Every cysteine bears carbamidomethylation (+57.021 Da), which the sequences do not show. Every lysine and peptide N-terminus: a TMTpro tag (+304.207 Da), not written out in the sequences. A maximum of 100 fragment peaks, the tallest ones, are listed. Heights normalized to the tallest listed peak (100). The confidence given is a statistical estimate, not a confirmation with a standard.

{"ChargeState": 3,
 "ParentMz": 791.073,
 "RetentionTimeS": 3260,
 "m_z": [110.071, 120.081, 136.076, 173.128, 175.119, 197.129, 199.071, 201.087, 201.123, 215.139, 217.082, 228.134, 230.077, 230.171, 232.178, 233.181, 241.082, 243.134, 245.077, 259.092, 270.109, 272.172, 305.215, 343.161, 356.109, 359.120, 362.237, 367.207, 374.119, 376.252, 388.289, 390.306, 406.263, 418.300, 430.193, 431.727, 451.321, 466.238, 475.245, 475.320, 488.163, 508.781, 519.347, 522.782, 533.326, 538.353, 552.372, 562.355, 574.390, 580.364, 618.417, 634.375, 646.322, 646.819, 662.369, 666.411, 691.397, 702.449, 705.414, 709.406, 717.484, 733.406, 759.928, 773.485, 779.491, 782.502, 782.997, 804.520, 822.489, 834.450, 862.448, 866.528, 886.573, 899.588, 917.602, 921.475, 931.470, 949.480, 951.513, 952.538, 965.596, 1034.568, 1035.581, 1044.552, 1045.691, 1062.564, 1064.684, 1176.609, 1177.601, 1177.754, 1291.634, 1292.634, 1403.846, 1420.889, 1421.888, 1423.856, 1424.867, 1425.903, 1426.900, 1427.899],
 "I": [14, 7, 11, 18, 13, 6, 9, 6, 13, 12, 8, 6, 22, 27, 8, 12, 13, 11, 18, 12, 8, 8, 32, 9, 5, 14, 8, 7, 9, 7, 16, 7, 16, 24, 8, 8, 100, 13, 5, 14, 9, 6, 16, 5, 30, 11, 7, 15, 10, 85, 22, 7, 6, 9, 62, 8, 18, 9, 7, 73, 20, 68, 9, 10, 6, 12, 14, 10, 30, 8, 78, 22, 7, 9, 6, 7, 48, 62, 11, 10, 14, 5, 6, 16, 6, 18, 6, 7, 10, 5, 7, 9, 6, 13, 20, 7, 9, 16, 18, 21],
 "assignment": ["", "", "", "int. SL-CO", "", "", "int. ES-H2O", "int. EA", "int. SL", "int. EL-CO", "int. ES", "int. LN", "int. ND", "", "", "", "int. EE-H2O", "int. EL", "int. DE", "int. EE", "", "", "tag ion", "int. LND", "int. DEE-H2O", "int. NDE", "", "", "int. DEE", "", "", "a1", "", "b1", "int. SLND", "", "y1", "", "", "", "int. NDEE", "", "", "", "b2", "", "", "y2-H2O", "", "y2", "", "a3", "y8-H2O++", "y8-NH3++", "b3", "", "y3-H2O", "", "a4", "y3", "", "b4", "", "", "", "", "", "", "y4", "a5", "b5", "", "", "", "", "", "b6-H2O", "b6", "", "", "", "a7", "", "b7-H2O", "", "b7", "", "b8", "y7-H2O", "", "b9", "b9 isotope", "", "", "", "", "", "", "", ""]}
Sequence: IDEAESLNDEELEEK
Estimated probability: 99%
PTMs: only the fixed ones | Monoisotopic mass: 2370.1935 Da | Explained intensity: 64% | Cleavages seen: 13 of 14 | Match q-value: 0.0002 | Organism: Homo sapiens | Observed mass: 2370.197 Da | Residues whose order the peaks leave open: none

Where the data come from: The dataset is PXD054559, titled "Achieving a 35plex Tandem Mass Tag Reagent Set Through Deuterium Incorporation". Species of origin: Homo sapiens. The sample: material: cells. The sample was digested using trypsin. How were the ions fragmented? By HCD.